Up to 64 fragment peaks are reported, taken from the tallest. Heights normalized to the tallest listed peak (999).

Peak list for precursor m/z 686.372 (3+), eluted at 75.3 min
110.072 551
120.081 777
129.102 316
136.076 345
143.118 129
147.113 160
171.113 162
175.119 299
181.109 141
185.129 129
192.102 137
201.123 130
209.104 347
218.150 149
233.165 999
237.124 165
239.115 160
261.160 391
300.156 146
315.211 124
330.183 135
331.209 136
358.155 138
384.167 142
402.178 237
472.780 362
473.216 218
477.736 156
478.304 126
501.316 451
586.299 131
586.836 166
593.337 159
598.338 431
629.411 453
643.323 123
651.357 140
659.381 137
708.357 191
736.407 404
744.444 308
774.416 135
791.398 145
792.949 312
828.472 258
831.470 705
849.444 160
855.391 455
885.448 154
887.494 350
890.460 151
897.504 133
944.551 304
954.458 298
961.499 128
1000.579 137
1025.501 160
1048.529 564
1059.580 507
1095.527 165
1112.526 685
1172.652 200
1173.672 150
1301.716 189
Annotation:
- 175.119: y1 +R
- 331.209: y3 +GV
- 501.316: y5 +GL
- 629.411: y6 +K
- 315.211: y6++
- 744.444: y7 +D
- 831.470: y8 +S
- 944.551: y9 +L
- 472.780: y9++
- 1059.580: y10 +D
- 586.836: y11++ +L
- 1301.716: y12 +E
- 651.357: y12++
- 736.407: y14++ +GL
- 792.949: y15++ +L
- 828.472: y16++ +A
- 598.338: y17+++ +H
- 402.178: b3 +YTH
- 473.216: b4 +A
- 586.299: b5 +L
- 643.323: b6 +G
- 885.448: b8 +LE
- 384.167: b3-H2O
- 237.124: a2
- 143.118: internal-LG-CO
- 171.113: internal-LG
- 181.109: internal-HA-CO
- 185.129: internal-AL
- 201.123: internal-LS
- 209.104: internal-HA
- 239.115: internal-TH
- 300.156: internal-GLE
- 110.072: imm. H
- 136.076: imm. Y
Putative peptide: YTHALGLELDLSDKGLGVR
How sure: 99%
Mods: none
Calculated monoisotopic mass: 2056.0953 Da
Intensity explained: 53%
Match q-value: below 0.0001
From protein: Glutaredoxin-dependent peroxiredoxin (TPx1, Q7Y240)
Protein positions: 108-126
Observed mass: 2056.094 Da
Order not shown by the fragments: Y1-T2, G15-L16, G17-V18
Probable co-eluting peptide: IFSAVM[Oxidation]DDFLAK (2+), giving y1 147.113, y2 218.150, b2 261.160, y4 478.304, y6 708.357, y7 855.391, y8 954.458, y9 1025.501, y10 1112.526

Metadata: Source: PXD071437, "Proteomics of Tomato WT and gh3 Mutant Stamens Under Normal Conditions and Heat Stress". The sample material stems from Solanum lycopersicum. The sample: strain: Micro-Tom; material: stamens from 10 mm floral buds. The digestion used trypsin. Instrument = Q Exactive.